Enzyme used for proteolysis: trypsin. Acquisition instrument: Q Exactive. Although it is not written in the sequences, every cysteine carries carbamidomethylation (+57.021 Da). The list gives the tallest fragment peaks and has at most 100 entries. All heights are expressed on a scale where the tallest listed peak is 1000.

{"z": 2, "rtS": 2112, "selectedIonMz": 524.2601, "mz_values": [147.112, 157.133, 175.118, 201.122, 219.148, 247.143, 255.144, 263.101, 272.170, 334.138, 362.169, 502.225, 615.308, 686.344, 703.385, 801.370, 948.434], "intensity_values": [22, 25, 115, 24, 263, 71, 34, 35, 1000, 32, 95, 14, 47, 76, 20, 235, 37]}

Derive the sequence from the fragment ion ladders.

For the precursor at m/z 524.2601 in charge state 2+, the neutral mass is 1046.506 Da.

We read the y series from the C-terminus, starting from water plus a proton (19.018):
y1 175.118: +156.100 = R
y2 272.170: +97.052 = P
y4 502.225: +230.055 = a gap consistent with D + D
y5 615.308: +113.083 = L/I
y6 686.344: +71.036 = A
y7 801.370: +115.026 = D
y8 948.434: +147.064 = F
Beyond the last y ion, up to the whole peptide (MH+): 99.08 = V

The b ions, taken from the N-terminus, build up from a proton (1.007):
b2 247.143: +246.136 = a mass that would fit F + V
b3 362.169: +115.026 = D

These singly charged ions give only part of the sequence: VFDAL[230.055 Da]PR. L stands for leucine or isoleucine, which have the same mass.

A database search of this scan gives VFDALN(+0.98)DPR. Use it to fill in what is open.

230.055: N(+0.98)D, 230.054 by calculation
Whole peptide: calculated 1046.503 Da, measured 1046.506.

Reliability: fairly high
Fragment matches: y1 175.118 | a2 219.148 | b2 247.143 | y2-NH3 255.144 | FD internal 263.101 | y2 272.170 | FDA internal 334.138 | b3 362.169 | y4 502.225 | y5 615.308 | y6 686.344 | y7 801.370 | y8 948.434